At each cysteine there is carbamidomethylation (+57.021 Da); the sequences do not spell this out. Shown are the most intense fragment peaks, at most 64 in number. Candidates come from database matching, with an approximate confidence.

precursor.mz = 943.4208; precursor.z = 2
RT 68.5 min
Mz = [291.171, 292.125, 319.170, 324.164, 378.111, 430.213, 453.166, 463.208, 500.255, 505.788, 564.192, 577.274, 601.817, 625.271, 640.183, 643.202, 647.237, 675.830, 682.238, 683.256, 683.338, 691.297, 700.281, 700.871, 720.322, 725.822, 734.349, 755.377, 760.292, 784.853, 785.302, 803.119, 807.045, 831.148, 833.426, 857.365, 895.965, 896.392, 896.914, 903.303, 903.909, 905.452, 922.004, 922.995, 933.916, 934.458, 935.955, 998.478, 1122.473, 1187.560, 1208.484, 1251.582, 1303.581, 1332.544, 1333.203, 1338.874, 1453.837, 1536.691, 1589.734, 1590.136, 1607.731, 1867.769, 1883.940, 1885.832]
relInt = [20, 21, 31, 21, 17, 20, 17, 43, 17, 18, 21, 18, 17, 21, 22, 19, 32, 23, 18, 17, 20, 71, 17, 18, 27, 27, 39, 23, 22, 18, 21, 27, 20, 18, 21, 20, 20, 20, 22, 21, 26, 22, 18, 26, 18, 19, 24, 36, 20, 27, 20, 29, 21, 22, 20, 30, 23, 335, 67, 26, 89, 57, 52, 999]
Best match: MFAPHDDYLSFVCQR
How sure: fairly confident
PTMs: only the fixed ones
Error: -0.9 ppm
Intensity explained: 54%
Neutral mass: 1884.827 Da
Residues the ladder does not order: M1-F2, H5-D6, D7-V12, C13-R15
Annotation: 463.208: y3, 1187.560: y9, 720.322: y11^2, 1536.691: y12, 1607.731: y13, 1589.734: y13-H2O, 1885.832: precursor

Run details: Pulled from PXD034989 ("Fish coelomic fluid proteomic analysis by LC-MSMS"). For digestion, trypsin was used. The data come from timsTOF Pro.